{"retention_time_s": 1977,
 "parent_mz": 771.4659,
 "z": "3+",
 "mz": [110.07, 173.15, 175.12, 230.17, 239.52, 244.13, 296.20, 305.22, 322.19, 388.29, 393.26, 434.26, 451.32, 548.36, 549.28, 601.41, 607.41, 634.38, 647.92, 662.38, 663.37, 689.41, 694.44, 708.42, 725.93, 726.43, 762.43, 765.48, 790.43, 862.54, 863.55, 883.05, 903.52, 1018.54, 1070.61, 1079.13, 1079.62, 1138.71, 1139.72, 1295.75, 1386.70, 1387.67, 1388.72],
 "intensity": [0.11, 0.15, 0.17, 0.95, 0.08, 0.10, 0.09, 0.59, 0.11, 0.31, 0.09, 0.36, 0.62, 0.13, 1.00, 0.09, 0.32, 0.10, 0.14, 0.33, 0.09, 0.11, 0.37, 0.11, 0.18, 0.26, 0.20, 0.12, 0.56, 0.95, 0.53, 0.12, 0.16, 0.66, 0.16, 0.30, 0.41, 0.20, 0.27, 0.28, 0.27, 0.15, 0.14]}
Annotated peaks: 244.13 SGV internal; 305.22 tag ion; 434.26 b1; 451.32 y1; 549.28 b2; 601.41 K[+304.2071]PA internal; 607.41 y3; 634.38 a3; 647.92 y7²⁺; 662.38 b3; 694.44 y4; 725.93 b7²⁺; 726.43 b7²⁺+i; 762.43 a4; 765.48 y5; 790.43 b4; 862.54 y6; 903.52 b5; 1018.54 b6
Peptide call: [+304.2071]-EDLQLDK[+304.2071]PASGVK[+304.2071], 0.99
Formula: C84[13C]21H177N19[15N]6O31
Explained intensity: 57%
Bond coverage: 11 of 12
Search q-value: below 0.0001
Protein match: General transcription factor II-I (Gtf2i, Q9ESZ8)
Organism: Mus musculus

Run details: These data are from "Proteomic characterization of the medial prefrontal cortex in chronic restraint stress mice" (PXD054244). Sample species: Mus musculus. Experimental condition: material: medial prefrontal cortex. Cleaved with trypsin. The mass spectrometer used for acquisition was Orbitrap Fusion Lumos.